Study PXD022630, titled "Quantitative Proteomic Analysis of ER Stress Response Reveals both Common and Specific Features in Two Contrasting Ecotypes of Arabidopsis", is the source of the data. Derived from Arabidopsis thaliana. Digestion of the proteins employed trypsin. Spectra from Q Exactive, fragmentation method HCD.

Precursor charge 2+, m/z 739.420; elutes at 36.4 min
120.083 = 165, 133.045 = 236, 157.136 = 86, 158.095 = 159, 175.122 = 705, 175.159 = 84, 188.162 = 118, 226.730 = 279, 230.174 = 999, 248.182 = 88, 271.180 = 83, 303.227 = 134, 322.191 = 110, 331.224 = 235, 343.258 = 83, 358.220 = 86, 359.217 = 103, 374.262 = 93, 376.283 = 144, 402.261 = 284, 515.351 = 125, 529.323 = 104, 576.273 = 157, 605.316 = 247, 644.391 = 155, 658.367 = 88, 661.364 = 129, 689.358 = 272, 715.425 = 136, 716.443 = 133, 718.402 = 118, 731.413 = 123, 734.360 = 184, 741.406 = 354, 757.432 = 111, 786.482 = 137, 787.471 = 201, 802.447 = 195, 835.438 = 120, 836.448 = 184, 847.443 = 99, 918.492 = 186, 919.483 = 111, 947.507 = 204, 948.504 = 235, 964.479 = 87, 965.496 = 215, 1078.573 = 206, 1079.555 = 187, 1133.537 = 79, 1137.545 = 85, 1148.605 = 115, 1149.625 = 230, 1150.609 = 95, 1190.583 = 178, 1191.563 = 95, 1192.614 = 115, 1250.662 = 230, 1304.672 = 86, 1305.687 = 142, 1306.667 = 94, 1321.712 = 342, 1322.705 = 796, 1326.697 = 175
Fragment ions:
| m/z | ion |
|---|---|
| 175.12 | y1 |
| 331.22 | b1 |
| 402.26 | b2 |
| 515.35 | b3 |
| 644.39 | b4 |
| 715.43 | b5 |
| 786.48 | b6 |
| 158.10 | y1-NH3 |
| 271.18 | y2-NH3 |
| 303.23 | a1 |
| 374.26 | a2 |
| 358.22 | internal MLL |
| 133.05 | imm. C(cam) |
| 230.17 | intact tag |
Peptide call: [TMT6plex]-TAIEAAC[Carbamidomethyl]MLLR
Estimated confidence: confident, 99%
Also possible: n/a
Modifications: a TMT 6/10/11-plex tag on the N-terminus and carbamidomethylation on C7 | Formula: C60[13C]4H113N16[15N]O18S2 | Explained intensity: 30% | Precursor neutral mass: 1476.825 Da | Order not fixed by the main ion series: C7-L10